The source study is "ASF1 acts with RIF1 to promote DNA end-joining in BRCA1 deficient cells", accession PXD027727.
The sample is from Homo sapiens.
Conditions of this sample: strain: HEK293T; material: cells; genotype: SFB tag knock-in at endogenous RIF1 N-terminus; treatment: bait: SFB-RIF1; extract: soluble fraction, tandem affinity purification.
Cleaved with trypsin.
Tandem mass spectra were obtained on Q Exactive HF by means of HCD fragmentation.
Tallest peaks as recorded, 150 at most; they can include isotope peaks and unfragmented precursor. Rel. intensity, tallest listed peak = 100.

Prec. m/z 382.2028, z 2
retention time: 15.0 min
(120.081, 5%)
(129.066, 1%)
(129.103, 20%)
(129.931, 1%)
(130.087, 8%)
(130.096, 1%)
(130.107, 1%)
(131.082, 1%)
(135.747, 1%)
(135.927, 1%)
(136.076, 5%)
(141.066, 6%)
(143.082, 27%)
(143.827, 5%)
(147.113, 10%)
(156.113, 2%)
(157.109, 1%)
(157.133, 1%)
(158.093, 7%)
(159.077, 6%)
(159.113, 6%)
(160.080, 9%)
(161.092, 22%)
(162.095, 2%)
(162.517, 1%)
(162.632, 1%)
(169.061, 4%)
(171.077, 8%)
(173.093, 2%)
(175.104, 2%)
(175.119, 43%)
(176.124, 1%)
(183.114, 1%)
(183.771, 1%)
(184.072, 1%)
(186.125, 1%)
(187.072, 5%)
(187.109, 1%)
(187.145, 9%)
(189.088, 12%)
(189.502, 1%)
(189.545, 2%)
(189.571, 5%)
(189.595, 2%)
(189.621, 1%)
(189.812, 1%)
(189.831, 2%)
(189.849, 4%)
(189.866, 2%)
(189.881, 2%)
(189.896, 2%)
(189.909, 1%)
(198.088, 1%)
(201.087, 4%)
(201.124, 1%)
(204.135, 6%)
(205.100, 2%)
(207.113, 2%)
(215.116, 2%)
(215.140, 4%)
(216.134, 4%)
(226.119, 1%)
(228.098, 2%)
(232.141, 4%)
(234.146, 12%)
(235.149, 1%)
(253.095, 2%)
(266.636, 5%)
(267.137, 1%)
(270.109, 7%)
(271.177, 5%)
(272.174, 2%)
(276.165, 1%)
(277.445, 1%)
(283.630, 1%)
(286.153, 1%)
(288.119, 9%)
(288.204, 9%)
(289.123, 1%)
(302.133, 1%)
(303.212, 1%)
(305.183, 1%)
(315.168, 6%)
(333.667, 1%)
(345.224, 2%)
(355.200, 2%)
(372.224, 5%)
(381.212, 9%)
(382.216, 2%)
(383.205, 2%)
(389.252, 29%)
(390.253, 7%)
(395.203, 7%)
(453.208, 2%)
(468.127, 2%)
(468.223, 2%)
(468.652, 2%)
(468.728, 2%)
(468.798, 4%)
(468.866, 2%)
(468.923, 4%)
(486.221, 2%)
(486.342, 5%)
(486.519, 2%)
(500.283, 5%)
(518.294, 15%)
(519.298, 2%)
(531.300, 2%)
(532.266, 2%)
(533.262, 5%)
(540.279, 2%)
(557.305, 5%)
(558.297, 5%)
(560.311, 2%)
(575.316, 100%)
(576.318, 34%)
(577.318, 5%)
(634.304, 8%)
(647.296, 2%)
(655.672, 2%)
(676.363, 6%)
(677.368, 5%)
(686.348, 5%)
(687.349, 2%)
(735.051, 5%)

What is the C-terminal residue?
Arginine, R.

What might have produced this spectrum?
STGETIR
Estimated confidence: near certain, 99%

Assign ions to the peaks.
internal TG-CO at 131.082 | internal TG-H2O at 141.066 | y1-H2O at 157.109 | y1-NH3 at 158.093 | internal TG at 159.077 | a2 at 161.092 | a2 13C at 162.095 | internal GE-H2O at 169.061 | b2-H2O at 171.077 | y1 at 175.119 | y1 13C at 176.124 | internal GE at 187.072 | internal TI-CO at 187.145 | b2 at 189.088 | internal TI at 215.140 | b3-H2O at 228.098 | internal TGE-H2O at 270.109 | y2-NH3 at 271.177 | internal TGE at 288.119 | y2 at 288.204 | internal TGE 13C at 289.123 | y3-NH3 at 372.224 | y3 at 389.252 | y3 13C at 390.253 | y4-H2O at 500.283 | y4 at 518.294 | y4 13C at 519.298 | y5-H2O at 557.305 | y5 at 575.316 | y5 13C at 576.318 | y5 13C2 at 577.318 | y6 at 676.363 | y6 13C at 677.368

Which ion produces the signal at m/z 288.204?
The peak at m/z 288.204 is assigned to y2, which represents the last 2 residues (IR), charge 1+.

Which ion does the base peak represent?
Peak m/z 575.316 -> y5: the last 5 residues (GETIR), charge 1+.

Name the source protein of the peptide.
T-complex protein 1 subunit alpha (TCP1, P17987), residues 12 to 18.

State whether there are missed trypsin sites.
No missed sites.